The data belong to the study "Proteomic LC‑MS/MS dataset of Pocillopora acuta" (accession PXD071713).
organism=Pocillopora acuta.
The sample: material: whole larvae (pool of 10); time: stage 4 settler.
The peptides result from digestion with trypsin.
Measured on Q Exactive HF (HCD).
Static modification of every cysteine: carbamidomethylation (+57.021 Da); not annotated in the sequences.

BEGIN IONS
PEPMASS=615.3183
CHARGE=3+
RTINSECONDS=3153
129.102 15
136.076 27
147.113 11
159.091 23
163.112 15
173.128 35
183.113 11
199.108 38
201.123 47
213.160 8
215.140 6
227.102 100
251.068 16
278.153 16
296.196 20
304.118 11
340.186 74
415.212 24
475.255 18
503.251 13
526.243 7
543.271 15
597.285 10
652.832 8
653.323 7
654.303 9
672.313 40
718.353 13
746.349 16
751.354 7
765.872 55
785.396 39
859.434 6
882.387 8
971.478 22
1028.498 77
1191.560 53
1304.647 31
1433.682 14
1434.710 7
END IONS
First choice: ISIPELYGWIEQHMK
Confidence in the match: 99%
Chemical formula: C86H130N20O23S | Error: -0.4 ppm | Bond coverage: 13 of 14 | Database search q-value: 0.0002 | Precursor neutral mass: 1842.933 Da
Marked peaks: 147.113 y1; 278.153 y2; 415.212 y3; 543.271 y4; 672.313 y5; 785.396 y6; 971.478 y7; 1028.498 y8; 1191.560 y9; 1304.647 y10; 652.832 y10 2+; 1433.682 y11; 765.872 y12 2+; 201.123 b2; 129.102 y1-H2O; 526.243 y4-NH3; 654.303 y5-H2O; 183.113 b2-H2O; 296.196 b3-H2O; 173.128 a2; 199.108 internal PE-CO; 227.102 internal PE; 340.186 internal IPE; 503.251 internal PELY; 746.349 internal PELYGW; 136.076 imm. Y; 159.091 imm. W